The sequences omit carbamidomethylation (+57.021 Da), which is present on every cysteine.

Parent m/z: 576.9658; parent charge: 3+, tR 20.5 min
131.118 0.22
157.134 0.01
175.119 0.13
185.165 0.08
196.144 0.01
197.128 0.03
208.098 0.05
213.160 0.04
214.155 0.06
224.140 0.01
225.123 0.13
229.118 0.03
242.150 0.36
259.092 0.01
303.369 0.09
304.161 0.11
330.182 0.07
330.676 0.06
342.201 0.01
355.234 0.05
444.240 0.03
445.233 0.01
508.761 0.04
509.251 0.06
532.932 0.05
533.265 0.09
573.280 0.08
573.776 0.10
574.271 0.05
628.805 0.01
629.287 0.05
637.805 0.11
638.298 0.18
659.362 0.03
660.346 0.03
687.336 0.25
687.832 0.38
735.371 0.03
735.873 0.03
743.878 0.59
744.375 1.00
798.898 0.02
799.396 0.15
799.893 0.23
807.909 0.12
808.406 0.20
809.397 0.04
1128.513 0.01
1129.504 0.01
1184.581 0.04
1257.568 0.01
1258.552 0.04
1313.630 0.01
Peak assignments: y1 = 175.119, y2 = 304.161, y5 = 660.346, y5++ = 330.676, y8++ = 509.251, y9++ = 573.776, y10++ = 638.298, y11++ = 687.832, y12++ = 744.375, y13++ = 808.406, b2 = 242.150, b3 = 355.234, y3-H2O++ = 208.098, y9-NH3 = 1129.504, y10-H2O = 1257.568, y10-NH3 = 1258.552, y10-H2O++ = 629.287, y12-H2O++ = 735.371, y13-H2O++ = 799.396, y13-NH3++ = 799.893, b2-H2O = 224.140, b2-NH3 = 225.123, a2 = 214.155, internal LV-CO = 185.165, internal LV = 213.160, internal VE = 229.118, internal EE = 259.092, internal LVE = 342.201, y12-H2O++ isotope = 735.873
First choice: IQLVEEELDRAQ(deam)ER
Confidence in the match: 70%

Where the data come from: This one is from Homo sapiens. Sample details: material: cell-derived xenograft tumor; extract: HA-agarose immunoprecipitate, tryptic digest. The proteins were cleaved with trypsin. Spectra were recorded on Q Exactive HF using HCD fragmentation.